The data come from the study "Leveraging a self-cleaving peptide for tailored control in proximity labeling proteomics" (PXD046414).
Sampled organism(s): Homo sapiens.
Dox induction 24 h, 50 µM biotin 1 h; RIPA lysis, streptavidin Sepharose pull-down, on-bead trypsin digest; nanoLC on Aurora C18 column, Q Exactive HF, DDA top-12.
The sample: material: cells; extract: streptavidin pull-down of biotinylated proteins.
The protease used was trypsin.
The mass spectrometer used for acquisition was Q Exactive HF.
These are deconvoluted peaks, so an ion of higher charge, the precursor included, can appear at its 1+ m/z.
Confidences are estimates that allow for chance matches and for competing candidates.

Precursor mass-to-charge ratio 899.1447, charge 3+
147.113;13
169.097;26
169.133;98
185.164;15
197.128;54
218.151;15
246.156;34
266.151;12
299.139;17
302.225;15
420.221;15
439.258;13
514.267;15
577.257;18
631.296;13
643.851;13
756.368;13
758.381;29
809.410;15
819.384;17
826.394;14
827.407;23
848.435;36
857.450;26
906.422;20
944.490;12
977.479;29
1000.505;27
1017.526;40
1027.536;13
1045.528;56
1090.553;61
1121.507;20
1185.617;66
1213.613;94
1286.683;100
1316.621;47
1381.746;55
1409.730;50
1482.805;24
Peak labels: {"y(1) +K": 147.113, "y(2) +A": 218.151, "y(8)": 848.435, "y(9) +E": 977.479, "y(10) +I": 1090.553, "y(12) +PV": 1286.683, "y(12)^2+": 643.851, "y(14) +PV": 1482.805, "b(7)": 758.381, "b(8) +V": 857.450, "b(9) +S": 944.490, "b(10) +T": 1045.528, "b(12) +PA": 1213.613, "b(14) +PV": 1409.730, "b(8)-H2O^2+": 420.221, "b(10)-H2O": 1027.536, "b(10)-H2O^2+": 514.267, "a(10)": 1017.526, "a(12)": 1185.617, "a(14)": 1381.746, "internal PA": 169.097, "internal PV-CO": 169.133, "internal PV": 197.128, "internal PAP": 266.151, "internal PVIE": 439.258}
Candidate: RPSTSQTVSTPAPVPVIESTEAIEAK
Confidence: fairly high
Chemical formula: C116H195N31O42; Error: +1.7 ppm; Species: Homo sapiens; Precursor neutral mass: 2694.412 Da; Residues whose order the peaks leave open: R1-T7, P11-A12, P13-V14, P15-V16, S19-E24